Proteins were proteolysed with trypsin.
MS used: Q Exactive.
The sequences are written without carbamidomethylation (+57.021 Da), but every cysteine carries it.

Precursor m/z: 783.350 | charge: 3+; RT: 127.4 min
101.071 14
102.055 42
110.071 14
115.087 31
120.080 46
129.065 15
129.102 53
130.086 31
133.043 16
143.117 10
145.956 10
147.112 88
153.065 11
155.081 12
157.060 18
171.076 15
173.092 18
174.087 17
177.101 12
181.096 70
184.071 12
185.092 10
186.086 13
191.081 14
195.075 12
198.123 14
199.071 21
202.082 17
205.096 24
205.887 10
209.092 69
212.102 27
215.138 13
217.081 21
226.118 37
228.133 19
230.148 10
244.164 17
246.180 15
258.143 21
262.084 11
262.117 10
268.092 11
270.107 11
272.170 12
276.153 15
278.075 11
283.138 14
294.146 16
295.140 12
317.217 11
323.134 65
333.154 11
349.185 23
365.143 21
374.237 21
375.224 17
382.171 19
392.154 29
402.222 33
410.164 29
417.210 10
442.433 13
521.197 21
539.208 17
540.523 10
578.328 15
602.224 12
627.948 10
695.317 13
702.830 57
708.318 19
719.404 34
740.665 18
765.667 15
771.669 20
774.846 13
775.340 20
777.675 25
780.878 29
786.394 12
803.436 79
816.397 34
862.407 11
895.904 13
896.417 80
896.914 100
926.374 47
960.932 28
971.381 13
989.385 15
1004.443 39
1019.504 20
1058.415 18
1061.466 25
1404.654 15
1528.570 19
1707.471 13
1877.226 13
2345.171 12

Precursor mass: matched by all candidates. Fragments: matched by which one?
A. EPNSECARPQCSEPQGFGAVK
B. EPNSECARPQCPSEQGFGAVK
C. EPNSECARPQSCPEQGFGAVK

Option A. Matched b and y ions per candidate: 16 for A, 14 for B and 13 for C.

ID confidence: 99%
Assigned peaks: 896.914 (y_16++ iso1), 147.112 (y_1), 896.417 (y_16++), 803.436 (y_8), 209.092 (b_2-H2O), 323.134 (b_3-H2O), 702.830 (y_13++), 129.102 (y_1-H2O), 926.374 (b_8-H2O), 120.080 (immonium F), 102.055 (a_1), 1004.443 (y_18++), 226.118 (int(PQ)), 816.397 (y_15++), 402.222 (y_8++), 130.086 (y_1-NH3), 780.878 (y_14++), 410.164 (b_4-H2O), 960.932 (y_17++), 212.102 (int(PN)), 777.675 (precursor-NH3+++), 1061.466 (y_19++), 205.096 (int(GF)), 217.081 (int(SE)), 199.071 (int(SE-H2O)), 374.237 (y_4), 1019.504 (y_10), 1528.570 (b_13-NH3), 228.133 (int(GAV)), 202.082 (int(NS)), 174.087 (int(NS-CO)), 539.208 (b_5-H2O), 133.043 (immonium C(cam)), 129.065 (int(GA)), 1404.654 (y_13), 246.180 (y_2), 578.328 (y_6), 101.071 (immonium Q), 283.138 (int(PQG)), 198.123 (int(PQ-CO)), 186.086 (int(QG)), 602.224 (int(PQCSE)), 184.071 (int(NS-H2O)), 177.101 (int(GF-CO)), 317.217 (y_3), 333.154 (int(QGF)), 262.117 (int(GFG))